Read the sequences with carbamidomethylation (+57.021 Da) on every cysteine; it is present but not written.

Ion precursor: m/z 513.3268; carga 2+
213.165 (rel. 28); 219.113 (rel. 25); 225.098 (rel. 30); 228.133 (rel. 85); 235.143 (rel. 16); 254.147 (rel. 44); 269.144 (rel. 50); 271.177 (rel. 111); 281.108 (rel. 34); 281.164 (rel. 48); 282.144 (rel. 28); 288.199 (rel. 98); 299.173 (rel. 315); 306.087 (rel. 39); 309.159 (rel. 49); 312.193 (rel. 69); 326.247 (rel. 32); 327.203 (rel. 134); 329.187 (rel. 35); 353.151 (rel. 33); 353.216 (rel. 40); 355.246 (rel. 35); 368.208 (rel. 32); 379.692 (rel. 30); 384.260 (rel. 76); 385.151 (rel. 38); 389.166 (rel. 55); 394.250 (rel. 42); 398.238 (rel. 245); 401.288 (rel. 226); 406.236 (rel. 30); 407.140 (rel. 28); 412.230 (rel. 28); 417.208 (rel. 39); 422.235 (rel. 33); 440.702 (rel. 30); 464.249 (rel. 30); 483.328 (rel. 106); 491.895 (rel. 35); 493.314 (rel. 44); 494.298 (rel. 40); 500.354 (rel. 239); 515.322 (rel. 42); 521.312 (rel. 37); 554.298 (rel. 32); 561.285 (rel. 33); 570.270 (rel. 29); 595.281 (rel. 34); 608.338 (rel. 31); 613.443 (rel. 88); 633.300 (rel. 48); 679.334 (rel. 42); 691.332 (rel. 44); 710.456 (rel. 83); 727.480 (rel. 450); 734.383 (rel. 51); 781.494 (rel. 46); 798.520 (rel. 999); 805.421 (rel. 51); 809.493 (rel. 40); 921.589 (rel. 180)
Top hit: NIANLVLLR - very strong
Modified residues: none
Chemical formula: C46H84N14O12
Theoretical neutral mass: 1024.6393 Da
Precursor mass error: -0.3 ppm
Share of listed intensity explained: 66%
Bond coverage: 6 of 8
Precursor neutral mass: 1024.639 Da
Residues whose order the peaks leave open: N1-I2, L8-R9
Fragment matches: y2 (288.20), y3 (401.29), y4 (500.35), y5 (613.44), y6 (727.48), y7 (798.52), b2 (228.13), b3 (299.17), y3-NH3 (384.26), y4-NH3 (483.33), y6-NH3 (710.46), y7-NH3 (781.49), b3-H2O (281.16), b3-NH3 (282.14), b6-NH3 (608.34), a3 (271.18), internal-NLV (327.20), internal-ANLV (398.24)

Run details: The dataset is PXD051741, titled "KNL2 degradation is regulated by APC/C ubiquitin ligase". Sample: Arabidopsis thaliana. The sample: extract: IgG bead affinity purification, in-gel tryptic digest. Digested with trypsin. Source instrument: maXis.